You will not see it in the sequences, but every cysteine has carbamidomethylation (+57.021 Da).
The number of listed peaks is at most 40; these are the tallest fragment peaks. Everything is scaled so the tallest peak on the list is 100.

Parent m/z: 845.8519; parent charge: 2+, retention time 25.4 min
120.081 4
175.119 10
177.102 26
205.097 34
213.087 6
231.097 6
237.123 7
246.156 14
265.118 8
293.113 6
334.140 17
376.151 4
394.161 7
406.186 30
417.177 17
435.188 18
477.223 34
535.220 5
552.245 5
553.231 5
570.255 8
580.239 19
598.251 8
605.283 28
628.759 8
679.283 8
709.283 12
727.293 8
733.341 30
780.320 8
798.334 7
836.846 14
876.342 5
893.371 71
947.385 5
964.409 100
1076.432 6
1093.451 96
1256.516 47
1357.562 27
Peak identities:
175.119: y1
246.156: y2
406.186: y3
477.223: y4
605.283: y5
733.341: y6
893.371: y7
964.409: y8
1093.451: y9
1256.516: y10
628.759: y10++
1357.562: y11
679.283: y11++
205.097: b2
334.140: b3
435.188: b4
598.251: b5
727.293: b6
798.334: b7
876.342: y7-NH3
947.385: y8-NH3
1076.432: y9-NH3
417.177: b4-H2O
580.239: b5-H2O
709.283: b6-H2O
780.320: b7-H2O
177.102: a2
570.255: a5
836.846: precursor-H2O++
213.087: internal-ET-H2O
231.097: internal-ET
237.123: internal-TY-CO
265.118: internal-TY
293.113: internal-YE
376.151: internal-ETY-H2O
394.161: internal-ETY
120.081: imm F
What it could be: {"GFETYEACQQACAR": "99%"}
Mods: only the fixed ones
Calculated monoisotopic mass: 1689.6875 Da
Cleavages seen: 12 of 13
Precursor neutral mass: 1689.689 Da

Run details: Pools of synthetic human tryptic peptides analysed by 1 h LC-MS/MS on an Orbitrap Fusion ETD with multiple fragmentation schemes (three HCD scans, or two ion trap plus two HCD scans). Experimental condition: run type: standard. Ions fragmented via HCD. Source: synthetic peptides.